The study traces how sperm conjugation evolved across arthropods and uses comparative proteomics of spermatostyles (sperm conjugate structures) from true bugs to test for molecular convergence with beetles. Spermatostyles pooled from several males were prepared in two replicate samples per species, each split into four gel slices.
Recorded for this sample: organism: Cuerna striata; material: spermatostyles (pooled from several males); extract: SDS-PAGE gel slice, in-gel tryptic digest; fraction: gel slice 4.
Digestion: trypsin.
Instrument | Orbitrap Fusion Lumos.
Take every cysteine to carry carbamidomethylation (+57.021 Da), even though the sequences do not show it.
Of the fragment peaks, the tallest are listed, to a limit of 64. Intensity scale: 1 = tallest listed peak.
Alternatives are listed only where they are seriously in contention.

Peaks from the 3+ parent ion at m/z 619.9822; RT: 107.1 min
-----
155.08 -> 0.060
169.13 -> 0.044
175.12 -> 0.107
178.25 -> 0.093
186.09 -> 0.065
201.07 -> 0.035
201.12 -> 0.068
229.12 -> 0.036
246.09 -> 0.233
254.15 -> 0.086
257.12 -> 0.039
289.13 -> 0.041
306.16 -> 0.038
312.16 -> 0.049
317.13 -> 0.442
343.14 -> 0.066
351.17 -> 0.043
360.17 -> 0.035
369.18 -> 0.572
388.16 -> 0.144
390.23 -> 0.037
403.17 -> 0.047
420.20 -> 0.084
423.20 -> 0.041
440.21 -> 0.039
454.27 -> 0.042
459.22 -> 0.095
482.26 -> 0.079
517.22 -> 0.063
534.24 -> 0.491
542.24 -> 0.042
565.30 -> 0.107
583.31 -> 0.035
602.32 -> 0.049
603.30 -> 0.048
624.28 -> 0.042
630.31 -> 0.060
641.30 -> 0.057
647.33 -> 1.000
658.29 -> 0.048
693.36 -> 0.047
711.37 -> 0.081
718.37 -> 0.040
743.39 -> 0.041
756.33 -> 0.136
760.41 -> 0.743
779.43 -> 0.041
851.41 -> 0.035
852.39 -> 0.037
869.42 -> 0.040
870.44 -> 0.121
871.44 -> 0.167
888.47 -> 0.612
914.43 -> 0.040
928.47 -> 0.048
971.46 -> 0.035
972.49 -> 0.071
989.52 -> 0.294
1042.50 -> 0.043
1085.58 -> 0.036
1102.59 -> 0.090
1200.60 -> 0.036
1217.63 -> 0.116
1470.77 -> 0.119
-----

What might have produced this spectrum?
MNAAPGVDLTQLLNNMR 0.99

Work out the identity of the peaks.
{"647.33": "y5", "760.41": "y6", "888.47": "y7", "369.18": "int. PGVD", "534.24": "y4", "317.13": "b3", "989.52": "y8", "246.09": "b2", "871.44": "y7-NH3", "388.16": "b4", "756.33": "b8", "1470.77": "y13", "1217.63": "y10", "175.12": "y1", "1102.59": "y9", "254.15": "int. PGV", "420.20": "y3", "482.26": "int. PGVDL", "972.49": "y8-NH3", "201.12": "int. DL-CO", "186.09": "int. NA", "517.22": "y4-NH3", "630.31": "y5-NH3", "155.08": "int. PG", "641.30": "b7", "403.17": "y3-NH3", "624.28": "b7-NH3", "542.24": "b6", "289.13": "a3", "743.39": "y6-NH3", "869.42": "b9", "257.12": "int. NAA", "306.16": "y2", "852.39": "b9-NH3", "1200.60": "y10-NH3", "1085.58": "y9-NH3", "229.12": "int. DL", "851.41": "b9-H2O"}

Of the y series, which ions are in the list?
y1, y2, y3, y4, y5, y6, y7, y8, y9, y10 and y13.